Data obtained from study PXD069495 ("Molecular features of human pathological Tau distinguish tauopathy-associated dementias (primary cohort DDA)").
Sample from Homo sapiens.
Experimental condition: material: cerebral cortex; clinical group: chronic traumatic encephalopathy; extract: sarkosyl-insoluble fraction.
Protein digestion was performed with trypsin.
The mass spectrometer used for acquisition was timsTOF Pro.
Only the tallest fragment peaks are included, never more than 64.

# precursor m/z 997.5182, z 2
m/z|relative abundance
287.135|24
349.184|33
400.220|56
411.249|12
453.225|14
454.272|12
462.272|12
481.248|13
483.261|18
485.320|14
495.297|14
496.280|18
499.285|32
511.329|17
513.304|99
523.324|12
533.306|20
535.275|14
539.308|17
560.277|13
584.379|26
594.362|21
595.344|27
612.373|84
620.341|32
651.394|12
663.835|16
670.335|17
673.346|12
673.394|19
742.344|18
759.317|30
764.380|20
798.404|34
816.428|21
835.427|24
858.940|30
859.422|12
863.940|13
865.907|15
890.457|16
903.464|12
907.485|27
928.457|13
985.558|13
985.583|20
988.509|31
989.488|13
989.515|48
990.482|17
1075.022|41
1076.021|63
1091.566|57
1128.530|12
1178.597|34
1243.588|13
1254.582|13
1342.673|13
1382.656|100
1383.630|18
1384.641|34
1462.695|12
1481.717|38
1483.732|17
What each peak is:
1382.656  y14
513.304  b5
612.373  b6
1091.566  y11
400.220  b4
1481.717  y15
1178.597  y12
349.184  y3
620.341  y6
988.509  prec-H2O(2+)
907.485  y9
595.344  b6-NH3
584.379  a6
287.135  internal TNA
816.428  b8
594.362  b6-H2O
533.306  y5
496.280  b5-NH3
890.457  y18(2+)
495.297  b5-H2O
1243.588  b13-H2O
462.272  y4
903.464  b9
651.394  b7-H2O
Ranking:
#1 LTNALVGM(ox)SPSSSLSALSSR, confident
Molecular formula: C82H144N24O31S
Monoisotopic mass: 1993.0150 Da
Precursor mass error: +3.4 ppm
From protein: Isoform 2 of Kinesin-like protein KIF1A (KIF1A, Q12756-2)
Protein positions: 403-422
Taxon: Homo sapiens
Observed mass: 1993.022 Da